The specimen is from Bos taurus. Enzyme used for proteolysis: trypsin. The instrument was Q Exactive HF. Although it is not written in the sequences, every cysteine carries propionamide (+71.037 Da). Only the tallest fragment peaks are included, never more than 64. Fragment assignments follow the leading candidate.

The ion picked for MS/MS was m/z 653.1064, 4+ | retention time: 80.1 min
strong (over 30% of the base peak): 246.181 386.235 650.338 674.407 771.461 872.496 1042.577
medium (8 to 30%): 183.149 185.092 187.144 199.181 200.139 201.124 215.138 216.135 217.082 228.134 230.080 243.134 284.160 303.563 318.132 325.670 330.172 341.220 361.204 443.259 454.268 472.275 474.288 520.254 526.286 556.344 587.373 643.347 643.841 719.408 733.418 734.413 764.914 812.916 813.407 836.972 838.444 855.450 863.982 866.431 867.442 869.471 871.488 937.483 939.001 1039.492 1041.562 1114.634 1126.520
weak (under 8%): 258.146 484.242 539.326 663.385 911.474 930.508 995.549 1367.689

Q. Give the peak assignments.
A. int. PS at 185.092, int. TI-CO at 187.144, int. NI-CO at 200.139, int. SL at 201.124, int. TI at 215.138, b2 at 216.135, int. SE at 217.082, int. NI at 228.134, int. EL at 243.134, y2 at 246.181, int. KE at 258.146, b3 at 330.172, int. NIL at 341.220, y3 at 361.204, y7²⁺ at 386.235, b4 at 443.259, int. ETIK at 472.275, y4 at 474.288, int. PSLLD at 526.286, b5-NH3 at 539.326, b5 at 556.344, y5 at 587.373, y6 at 674.407, b6 at 719.408, y7 at 771.461, b14²⁺ at 812.916, y15²⁺ at 836.972, a7 at 838.444, y16-NH3²⁺ at 863.982, b7 at 866.431, b7 13C at 867.442, b15²⁺ at 869.471, y8 at 872.496, b16-NH3²⁺ at 911.474, b8 at 937.483, y10 at 1114.634, b12 at 1367.689

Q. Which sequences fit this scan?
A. SKNILYM[Oxidation]ASETIKELTPSLLDVK
Certainty: confident, 99%

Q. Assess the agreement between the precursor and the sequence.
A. The calculated m/z comes out at 653.1081, for an error of -2.6 ppm.

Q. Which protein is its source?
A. Glycine N-acyltransferase (GLYAT, Q2KIR7), residues 128 to 150; number of other genes with the same peptide: 1.

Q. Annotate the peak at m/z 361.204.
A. m/z 361.204 corresponds to y3, i.e. the last 3 residues (DVK), charge 1+.